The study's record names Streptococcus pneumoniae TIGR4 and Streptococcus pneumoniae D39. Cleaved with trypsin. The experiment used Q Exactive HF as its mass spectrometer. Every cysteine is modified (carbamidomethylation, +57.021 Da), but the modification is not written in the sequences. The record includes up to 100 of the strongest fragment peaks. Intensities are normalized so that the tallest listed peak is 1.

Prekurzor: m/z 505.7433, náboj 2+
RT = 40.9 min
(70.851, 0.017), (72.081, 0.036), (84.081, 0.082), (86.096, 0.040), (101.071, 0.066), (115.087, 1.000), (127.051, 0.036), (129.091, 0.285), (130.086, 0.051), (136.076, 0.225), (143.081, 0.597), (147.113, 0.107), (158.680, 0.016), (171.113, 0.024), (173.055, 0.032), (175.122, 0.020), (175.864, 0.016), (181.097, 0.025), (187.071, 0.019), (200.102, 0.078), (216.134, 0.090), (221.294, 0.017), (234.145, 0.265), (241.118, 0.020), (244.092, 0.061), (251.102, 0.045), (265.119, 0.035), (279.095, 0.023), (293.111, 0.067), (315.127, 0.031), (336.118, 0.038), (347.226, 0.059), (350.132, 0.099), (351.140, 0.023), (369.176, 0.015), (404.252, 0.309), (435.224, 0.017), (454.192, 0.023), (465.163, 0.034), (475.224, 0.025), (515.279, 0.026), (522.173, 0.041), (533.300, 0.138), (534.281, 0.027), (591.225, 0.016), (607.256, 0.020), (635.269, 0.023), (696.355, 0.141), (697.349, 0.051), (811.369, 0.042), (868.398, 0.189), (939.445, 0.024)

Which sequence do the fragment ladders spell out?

In neutral form, the 2+ precursor at m/z 505.7433 has a mass of 1009.472 Da.

From the C-terminus, the y series, with water plus one proton (19.018) as its origin:
y1 147.113: +128.095 = K
y2 234.145: +87.032 = S
y3 347.226: +113.081 = L/I
y4 404.252: +57.026 = G
y5 533.300: +129.048 = E
y6 696.355: +163.055 = Y
y7 811.369: +115.014 = D
y8 868.398: +57.029 = G
y9 939.445: +71.047 = A
From the last y ion to the whole peptide (MH+): 71.03 = A

Reading from the N-terminal end, the b series starts at a proton (1.007):
b2 143.081: +142.074 = perhaps A + A
b3 200.102: +57.021 = G
b4 315.127: +115.025 = D

Assigned peptide AAGDYEGLSK, theoretical mass 1009.472 Da. Note that the steps do not separate L from I.

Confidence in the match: 99%
Marked peaks: 84.081 [imm K-NH3], 86.096 [imm L/I], 115.087 [a2+], 130.086 [y1-NH3+], 136.076 [imm Y], 143.081 [b2+], 147.113 [y1+], 171.113 [internal GL], 173.055 [internal GD], 187.071 [internal EG], 200.102 [b3+], 216.134 [y2-H2O+], 234.145 [y2+], 244.092 [internal AGD], 251.102 [internal DY-CO], 265.119 [internal YE-CO], 279.095 [internal DY], 293.111 [internal YE], 315.127 [b4+], 336.118 [internal GDY], 347.226 [y3+], 350.132 [internal YEG], 404.252 [y4+], 465.163 [internal GDYE], 515.279 [y5-H2O+], 533.300 [y5+], 696.355 [y6+], 811.369 [y7+], 868.398 [y8+], 939.445 [y9+]